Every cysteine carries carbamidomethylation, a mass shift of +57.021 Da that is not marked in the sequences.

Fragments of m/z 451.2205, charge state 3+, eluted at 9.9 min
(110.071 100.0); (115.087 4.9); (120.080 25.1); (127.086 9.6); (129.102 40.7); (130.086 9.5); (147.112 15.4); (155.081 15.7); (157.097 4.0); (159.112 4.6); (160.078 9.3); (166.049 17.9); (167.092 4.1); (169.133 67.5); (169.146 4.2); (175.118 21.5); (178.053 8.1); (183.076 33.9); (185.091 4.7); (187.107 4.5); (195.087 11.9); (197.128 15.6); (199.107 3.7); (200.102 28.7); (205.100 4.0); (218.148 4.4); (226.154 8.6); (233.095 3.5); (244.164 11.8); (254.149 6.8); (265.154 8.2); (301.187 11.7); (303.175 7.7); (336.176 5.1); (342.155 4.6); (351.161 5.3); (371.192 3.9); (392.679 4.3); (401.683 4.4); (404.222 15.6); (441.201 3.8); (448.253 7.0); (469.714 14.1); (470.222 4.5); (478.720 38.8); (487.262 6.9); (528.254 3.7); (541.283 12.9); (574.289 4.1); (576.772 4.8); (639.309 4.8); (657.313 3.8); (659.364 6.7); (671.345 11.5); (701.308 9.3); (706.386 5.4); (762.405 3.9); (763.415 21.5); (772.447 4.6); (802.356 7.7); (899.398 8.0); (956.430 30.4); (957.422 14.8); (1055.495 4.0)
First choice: AQPVGPTCHTGAR
Estimated probability: 99%
Mods: only the fixed ones | Monoisotopic mass: 1350.6463 Da | Error: -4.9 ppm | Matched intensity: 65% | Cleavages seen: 10 of 12 | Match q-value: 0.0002 | Species: Nitrospira moscoviensis | Residues whose order the peaks leave open: A1-Q2, G11-A12
Ions assigned: 110.07 H immonium, 127.09 internal GP-CO, 129.10 internal VG-CO, 155.08 internal GP, 157.10 internal VG, 169.13 internal PV-CO, 175.12 y1, 183.08 b2-NH3, 197.13 internal PV, 199.11 internal PT, 200.10 b2, 254.15 internal PVG, 303.18 y3, 342.16 y6-H2O^2+, 351.16 y6^2+, 392.68 y7-H2O^2+, 401.68 y7^2+, 404.22 y4, 441.20 y8-H2O^2+, 469.71 y9-H2O^2+, 478.72 y9^2+, 528.25 y10^2+, 541.28 y5, 576.77 y11^2+, 701.31 y6, 802.36 y7, 899.40 y8, 956.43 y9, 1055.50 y10

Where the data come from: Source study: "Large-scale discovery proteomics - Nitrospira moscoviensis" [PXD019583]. Species: Nitrospira moscoviensis. Sample conditions: run type: fraction series; strain: M-1; genome: NZ_CP011801.1; material: cells; medium: NOB mineral salts medium with nitrite; setting: membrane bioreactor, steady state; extract: soluble protein fraction, high pH reversed-phase fractionated; fraction: high pH fraction 3. The protease used was trypsin. Spectrometer: Q Exactive.